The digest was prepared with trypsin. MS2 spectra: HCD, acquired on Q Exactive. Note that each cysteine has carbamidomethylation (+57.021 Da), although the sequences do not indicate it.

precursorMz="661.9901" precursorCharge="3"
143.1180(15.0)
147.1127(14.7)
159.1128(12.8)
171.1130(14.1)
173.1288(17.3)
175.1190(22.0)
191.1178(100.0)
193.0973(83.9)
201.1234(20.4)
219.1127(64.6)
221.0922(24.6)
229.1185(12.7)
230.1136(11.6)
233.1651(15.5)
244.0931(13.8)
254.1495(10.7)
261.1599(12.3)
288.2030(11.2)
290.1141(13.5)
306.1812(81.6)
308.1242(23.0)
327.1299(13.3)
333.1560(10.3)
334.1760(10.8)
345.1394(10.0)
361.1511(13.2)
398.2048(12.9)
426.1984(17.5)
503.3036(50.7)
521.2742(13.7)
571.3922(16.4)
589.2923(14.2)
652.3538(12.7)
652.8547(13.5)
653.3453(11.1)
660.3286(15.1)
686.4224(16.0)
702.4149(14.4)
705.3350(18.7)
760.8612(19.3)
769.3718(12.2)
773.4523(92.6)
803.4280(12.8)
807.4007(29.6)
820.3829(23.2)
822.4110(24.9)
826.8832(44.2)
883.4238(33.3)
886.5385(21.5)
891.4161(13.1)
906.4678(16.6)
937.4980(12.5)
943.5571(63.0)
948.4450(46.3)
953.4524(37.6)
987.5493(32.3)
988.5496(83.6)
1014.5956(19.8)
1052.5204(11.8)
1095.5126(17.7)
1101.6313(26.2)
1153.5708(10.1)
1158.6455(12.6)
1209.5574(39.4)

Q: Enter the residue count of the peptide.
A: Length: 18 residues.

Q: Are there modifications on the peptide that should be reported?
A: The answer is no.

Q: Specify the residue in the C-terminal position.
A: That is lysine (K).

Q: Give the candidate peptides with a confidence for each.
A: AFIDQTVNFGASDDPMKK
P(correct): 0.99

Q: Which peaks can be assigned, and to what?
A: 147.1127 y1, 503.3036 y4, 820.3829 y7, 891.4161 y8, 948.4450 y9, 1095.5126 y10, 1209.5574 y11, 705.3350 y13(2+), 769.3718 y14(2+), 826.8832 y15(2+), 883.4238 y16(2+), 219.1127 b2, 760.8612 y14-NH3(2+), 191.1178 a2, 327.1299 internal-DQT-H2O, 345.1394 internal-DQT
Probably mixed in: YGSAGISDVLIAR, charge 2, m/z 661.36; its peaks: 175.1190 y1, 221.0922 b2, 308.1242 b3, 571.3922 y5, 686.4224 y6, 773.4523 y7, 886.5385 y8, 943.5571 y9, 1014.5956 y10, 1101.6313 y11, 1158.6455 y12